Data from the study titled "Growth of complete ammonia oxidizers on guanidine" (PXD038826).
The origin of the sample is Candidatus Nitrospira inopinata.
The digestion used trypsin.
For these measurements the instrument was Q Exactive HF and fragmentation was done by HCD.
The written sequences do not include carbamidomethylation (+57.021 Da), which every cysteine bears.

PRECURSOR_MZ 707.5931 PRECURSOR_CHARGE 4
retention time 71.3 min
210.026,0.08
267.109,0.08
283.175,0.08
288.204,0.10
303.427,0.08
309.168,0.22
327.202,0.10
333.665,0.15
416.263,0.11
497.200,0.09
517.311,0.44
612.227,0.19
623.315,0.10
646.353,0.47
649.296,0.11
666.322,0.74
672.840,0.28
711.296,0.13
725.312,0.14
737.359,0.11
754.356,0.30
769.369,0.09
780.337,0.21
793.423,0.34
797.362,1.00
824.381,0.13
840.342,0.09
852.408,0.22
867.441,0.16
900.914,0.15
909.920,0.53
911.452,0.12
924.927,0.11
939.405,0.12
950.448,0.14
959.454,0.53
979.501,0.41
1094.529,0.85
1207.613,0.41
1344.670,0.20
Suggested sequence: HK[Carbamyl]LEDMIVDTEEHIDWFETQLR
Estimated confidence: 70%
Close rivals: [Carbamyl]-HKLEDMIVDTEEHIDWFETQLR (20%)
Localization is not certain.
Taxon: Candidatus Nitrospira
Measured neutral mass: 2826.343 Da
Fragment assignments, assuming the first:
| m/z | ion |
|---|---|
| 288.204 | y2 |
| 416.263 | y3 |
| 517.311 | y4 |
| 646.353 | y5 |
| 793.423 | y6 |
| 979.501 | y7 |
| 1094.529 | y8 |
| 1207.613 | y9 |
| 1344.670 | y10 |
| 672.840 | y10++ |
| 737.359 | y11++ |
| 852.408 | y13++ |
| 909.920 | y14++ |
| 959.454 | y15++ |
| 309.168 | b2 |
| 666.322 | b5 |
| 333.665 | b5++ |
| 797.362 | b6 |
| 924.927 | b15++ |
| 900.914 | y14-H2O++ |
| 950.448 | y15-H2O++ |
| 649.296 | b5-NH3 |
| 780.337 | b6-NH3 |
| 769.369 | a6 |
| 267.109 | int. EH |
| 497.200 | int. TEEH |